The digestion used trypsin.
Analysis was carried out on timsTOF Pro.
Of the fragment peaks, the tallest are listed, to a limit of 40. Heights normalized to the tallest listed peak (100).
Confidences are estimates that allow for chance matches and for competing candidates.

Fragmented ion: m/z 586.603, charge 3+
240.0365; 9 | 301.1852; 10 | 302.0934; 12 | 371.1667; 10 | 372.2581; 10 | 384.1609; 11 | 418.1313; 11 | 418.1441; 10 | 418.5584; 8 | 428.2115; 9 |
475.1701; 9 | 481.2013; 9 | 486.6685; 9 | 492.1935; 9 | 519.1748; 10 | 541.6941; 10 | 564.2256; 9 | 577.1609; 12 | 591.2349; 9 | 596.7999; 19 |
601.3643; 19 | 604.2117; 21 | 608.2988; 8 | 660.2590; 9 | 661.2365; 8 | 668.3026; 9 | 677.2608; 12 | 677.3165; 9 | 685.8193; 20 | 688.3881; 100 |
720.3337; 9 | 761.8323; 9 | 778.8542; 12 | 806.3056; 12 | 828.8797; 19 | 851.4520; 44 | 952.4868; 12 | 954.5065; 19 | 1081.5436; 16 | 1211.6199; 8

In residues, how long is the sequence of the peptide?
It contains 14 residues.

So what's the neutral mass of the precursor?
1756.787 Da, from (m/z − 1.00728) × 3.

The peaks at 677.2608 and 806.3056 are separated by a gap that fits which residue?
Difference 129.0448, in line with glutamate (E) (residue mass 129.0426).

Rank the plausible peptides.
1) TTWC(cam)QETYSQTKPK (prob. 99%)

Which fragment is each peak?
y6	688.3881
y7	851.4520
int WC(cam)QE	604.2117
y5	601.3643
y10-NH3++	596.7999
y13++	828.8797
y9	1081.5436
b5	677.2608
y8	952.4868
b6	806.3056
y5++	301.1852
b3-H2O	371.1667
y3	372.2581
int WC(cam)Q	475.1701

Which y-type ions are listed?
y3, y5, y6, y7, y8, y9 and y13.

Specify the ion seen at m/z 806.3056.
m/z 806.3056, ion b6, the first 6 residues (TTWCQE), charge 1+.